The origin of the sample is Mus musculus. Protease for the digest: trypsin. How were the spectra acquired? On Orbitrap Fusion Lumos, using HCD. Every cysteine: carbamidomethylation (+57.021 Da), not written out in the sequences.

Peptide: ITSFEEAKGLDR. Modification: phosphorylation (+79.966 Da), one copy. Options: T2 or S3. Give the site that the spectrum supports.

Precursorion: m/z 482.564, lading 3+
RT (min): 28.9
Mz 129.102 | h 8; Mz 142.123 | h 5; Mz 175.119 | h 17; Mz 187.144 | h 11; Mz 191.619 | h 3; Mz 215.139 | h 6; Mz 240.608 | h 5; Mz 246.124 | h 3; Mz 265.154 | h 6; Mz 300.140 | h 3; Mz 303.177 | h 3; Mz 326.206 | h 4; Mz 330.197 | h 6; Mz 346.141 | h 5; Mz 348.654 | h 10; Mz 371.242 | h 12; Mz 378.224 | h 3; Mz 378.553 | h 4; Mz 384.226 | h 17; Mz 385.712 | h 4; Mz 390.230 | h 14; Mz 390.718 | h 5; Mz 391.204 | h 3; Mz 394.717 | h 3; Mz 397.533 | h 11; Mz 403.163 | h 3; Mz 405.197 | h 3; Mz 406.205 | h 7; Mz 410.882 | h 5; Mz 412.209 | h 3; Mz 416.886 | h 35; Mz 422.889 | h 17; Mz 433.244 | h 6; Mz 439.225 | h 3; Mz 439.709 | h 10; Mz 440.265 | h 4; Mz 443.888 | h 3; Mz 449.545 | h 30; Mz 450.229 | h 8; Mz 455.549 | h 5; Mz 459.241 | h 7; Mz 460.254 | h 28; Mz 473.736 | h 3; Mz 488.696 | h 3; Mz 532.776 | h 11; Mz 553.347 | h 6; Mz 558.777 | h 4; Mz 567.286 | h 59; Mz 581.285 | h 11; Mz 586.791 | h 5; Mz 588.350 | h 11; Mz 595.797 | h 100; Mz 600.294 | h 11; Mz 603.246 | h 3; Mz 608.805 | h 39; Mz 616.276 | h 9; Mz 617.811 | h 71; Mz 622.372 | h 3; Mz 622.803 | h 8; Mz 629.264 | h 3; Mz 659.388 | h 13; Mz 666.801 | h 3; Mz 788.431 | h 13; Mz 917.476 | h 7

Localization to S3 is in line with b2 at 215.139 and y10 2+ at 616.276; localization to T2 is not. The modification is on S3: ITS(+79.97)FEEAKGLDR.

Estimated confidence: firm, 99%
Explained peaks: 175.119 (y1 +R); 460.254 (y4 +GLD); 588.350 (y5 +K); 659.388 (y6 +A); 330.197 (y6 2+); 788.431 (y7 +E); 394.717 (y7 2+); 917.476 (y8 +E); 459.241 (y8 2+); 532.776 (y9 2+ +F); 616.276 (y10 2+ +S(+79.97)); 666.801 (y11 2+ +T); 215.139 (b2 +IT); 385.712 (y7-H2O 2+); 567.286 (y10-H3PO4 2+); 617.811 (y11-H3PO4 2+); 187.144 (a2)